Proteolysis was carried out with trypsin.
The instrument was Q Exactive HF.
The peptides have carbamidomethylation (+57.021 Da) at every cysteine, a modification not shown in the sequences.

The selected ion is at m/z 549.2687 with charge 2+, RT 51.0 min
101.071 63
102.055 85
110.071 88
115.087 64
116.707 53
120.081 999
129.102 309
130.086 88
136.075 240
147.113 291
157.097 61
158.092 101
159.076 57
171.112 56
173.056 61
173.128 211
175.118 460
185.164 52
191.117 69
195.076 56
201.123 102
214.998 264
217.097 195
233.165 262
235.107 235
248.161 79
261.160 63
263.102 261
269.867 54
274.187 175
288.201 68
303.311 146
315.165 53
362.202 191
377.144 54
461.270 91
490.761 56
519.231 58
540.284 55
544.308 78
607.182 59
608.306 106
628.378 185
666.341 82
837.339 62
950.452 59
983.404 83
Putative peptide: FDNIM[+15.9949]VNTK
ID confidence: 99%
PTMs: oxidation on M5 | Theoretical neutral mass: 1096.5223 Da | Bonds covered: 8 of 8 | Order taken from the database: none
Peak labels:
101.071 63 none
102.055 85 none
110.071 88 none
115.087 64 none
116.707 53 none
120.081 999 F immonium
129.102 309 y1-18
130.086 88 y1-17
136.075 240 none
147.113 291 y1
157.097 61 none
158.092 101 none
159.076 57 none
171.112 56 none
173.056 61 none
173.128 211 none
175.118 460 none
185.164 52 none
191.117 69 none
195.076 56 none
201.123 102 none
214.998 264 none
217.097 195 none
233.165 262 none
235.107 235 a2
248.161 79 y2
261.160 63 none
263.102 261 b2
269.867 54 none
274.187 175 none
288.201 68 none
303.311 146 none
315.165 53 int VNT
362.202 191 y3
377.144 54 b3
461.270 91 y4
490.761 56 none
519.231 58 none
540.284 55 none
544.308 78 y5-64
607.182 59 none
608.306 106 y5
628.378 185 none
666.341 82 none
837.339 62 none
950.452 59 y8
983.404 83 none